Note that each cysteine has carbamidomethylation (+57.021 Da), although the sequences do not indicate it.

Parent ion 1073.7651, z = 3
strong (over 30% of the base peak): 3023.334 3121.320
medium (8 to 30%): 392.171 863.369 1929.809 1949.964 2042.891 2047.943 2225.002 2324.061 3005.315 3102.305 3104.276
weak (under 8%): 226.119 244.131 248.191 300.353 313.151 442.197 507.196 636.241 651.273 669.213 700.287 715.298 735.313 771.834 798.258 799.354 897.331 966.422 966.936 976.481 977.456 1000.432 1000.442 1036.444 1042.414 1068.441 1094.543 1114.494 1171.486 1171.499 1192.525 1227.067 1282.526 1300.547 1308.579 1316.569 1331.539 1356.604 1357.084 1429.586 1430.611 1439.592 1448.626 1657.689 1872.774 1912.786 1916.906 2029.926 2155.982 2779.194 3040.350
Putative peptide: KDS[+79.9663]EEEVS[+79.9663]LLGSQDIEEGNHQVEDGCR (prob. 99%)
PTMs: phosphorylation on S3 and phosphorylation on S8
Precursor mass error: -0.4 ppm
Matched intensity: 36%
Organism: Homo sapiens
Precursor neutral mass: 3218.273 Da
What each peak is: b2-H2O (226.119) | b2 (244.131) | b3-H3PO4 (313.151) | y3 (392.171) | b4-H3PO4 (442.197) | y4 (507.196) | y5 (636.241) | b5 (669.213) | b6-H3PO4 (700.287) | y12(2+) (715.298) | y6 (735.313) | y13(2+) (771.834) | b6 (798.258) | b7-H3PO4 (799.354) | y7 (863.369) | b7 (897.331) | y8 (1000.432) | y10 (1171.486) | b10-H3PO4 (1192.525) | y22-H3PO4(2+) (1227.067) | y11-H2O (1282.526) | y11 (1300.547) | y23-H2O(2+) (1331.539) | y12 (1429.586) | y25-H3PO4(2+) (1439.592) | y14 (1657.689) | y16 (1872.774) | y17-NH3 (1912.786) | y17 (1929.809) | y18 (2042.891) | y19 (2155.982) | y20-H3PO4 (2225.002) | y21-H3PO4 (2324.061)

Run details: The sample derives from Homo sapiens. enzyme=trypsin. Acquisition instrument: Q Exactive HF-X. These are deconvoluted peaks, so an ion of higher charge, the precursor included, can appear at its 1+ m/z.